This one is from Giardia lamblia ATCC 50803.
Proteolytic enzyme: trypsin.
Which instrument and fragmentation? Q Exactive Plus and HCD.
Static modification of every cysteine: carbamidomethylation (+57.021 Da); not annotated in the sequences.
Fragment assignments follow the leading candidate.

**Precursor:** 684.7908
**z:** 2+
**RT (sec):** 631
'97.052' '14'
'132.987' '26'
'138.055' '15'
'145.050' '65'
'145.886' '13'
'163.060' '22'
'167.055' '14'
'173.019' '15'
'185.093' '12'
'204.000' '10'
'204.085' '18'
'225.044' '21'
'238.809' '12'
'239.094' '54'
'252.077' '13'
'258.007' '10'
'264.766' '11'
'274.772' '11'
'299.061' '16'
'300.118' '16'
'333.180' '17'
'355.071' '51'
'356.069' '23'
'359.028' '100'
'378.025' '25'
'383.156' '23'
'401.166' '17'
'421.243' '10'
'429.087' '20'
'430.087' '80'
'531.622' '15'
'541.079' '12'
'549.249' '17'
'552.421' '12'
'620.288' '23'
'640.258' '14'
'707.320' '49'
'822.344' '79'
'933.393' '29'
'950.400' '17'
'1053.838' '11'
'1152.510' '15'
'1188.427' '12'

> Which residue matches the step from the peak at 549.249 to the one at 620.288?
A gap of 71.039 fits alanine (A), residue mass 71.037.

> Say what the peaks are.
822.344 = y8, 707.320 = y7, 933.393 = y9-NH3, 620.288 = y6, 401.166 = b4-H2O, 950.400 = y9, 549.249 = y5, 333.180 = y3, 300.118 = b3-H2O, 1152.510 = y11

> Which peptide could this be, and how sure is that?
ESTTQDSASEADK (almost certain)

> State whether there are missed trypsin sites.
No site was missed.